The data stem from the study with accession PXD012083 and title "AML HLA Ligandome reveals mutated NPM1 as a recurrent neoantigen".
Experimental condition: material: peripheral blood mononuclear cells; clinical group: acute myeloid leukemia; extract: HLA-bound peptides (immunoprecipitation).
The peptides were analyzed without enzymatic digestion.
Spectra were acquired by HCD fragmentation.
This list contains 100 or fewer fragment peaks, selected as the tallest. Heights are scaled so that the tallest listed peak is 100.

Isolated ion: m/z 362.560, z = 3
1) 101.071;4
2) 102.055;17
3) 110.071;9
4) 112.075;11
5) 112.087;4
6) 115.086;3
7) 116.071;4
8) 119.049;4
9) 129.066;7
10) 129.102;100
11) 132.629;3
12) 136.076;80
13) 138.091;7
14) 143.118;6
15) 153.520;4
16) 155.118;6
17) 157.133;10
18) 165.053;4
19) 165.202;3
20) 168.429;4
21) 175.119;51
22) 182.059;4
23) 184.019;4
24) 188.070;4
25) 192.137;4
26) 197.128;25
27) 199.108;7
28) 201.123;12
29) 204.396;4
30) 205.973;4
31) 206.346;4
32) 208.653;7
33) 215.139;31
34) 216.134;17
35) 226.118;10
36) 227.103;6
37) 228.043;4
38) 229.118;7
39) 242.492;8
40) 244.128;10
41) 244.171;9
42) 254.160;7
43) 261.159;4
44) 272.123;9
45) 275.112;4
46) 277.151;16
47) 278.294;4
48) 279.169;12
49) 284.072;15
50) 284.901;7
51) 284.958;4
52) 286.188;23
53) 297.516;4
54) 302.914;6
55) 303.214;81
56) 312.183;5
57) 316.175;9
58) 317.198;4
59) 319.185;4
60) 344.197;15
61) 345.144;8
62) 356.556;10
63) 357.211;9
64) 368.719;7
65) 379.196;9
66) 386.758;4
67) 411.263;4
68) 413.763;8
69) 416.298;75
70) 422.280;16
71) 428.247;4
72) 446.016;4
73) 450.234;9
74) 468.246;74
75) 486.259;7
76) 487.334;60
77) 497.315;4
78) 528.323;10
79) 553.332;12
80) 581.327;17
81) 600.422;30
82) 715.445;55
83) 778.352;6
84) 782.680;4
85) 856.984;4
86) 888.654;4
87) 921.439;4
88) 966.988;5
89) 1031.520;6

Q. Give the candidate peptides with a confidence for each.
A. EIKDLAIKR
Confidence: 99%

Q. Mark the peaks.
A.
175.119,y1
303.214,y2
416.298,y3
208.653,y3++
487.334,y4
244.171,y4++
600.422,y5
715.445,y6
422.280,y7++
486.259,b4
286.188,y2-NH3
413.763,y7-NH3++
468.246,b4-H2O
581.327,b5-H2O
102.055,a1
215.139,a2
356.556,prec-H2O+++
201.123,internal DL-CO
216.134,internal KD-CO
229.118,internal DL
244.128,internal KD
357.211,internal IKD
112.087,immonium R-NH3

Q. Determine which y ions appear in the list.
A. y1, y2, y3, y4, y5, y6 and y7.

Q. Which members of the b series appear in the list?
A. b4.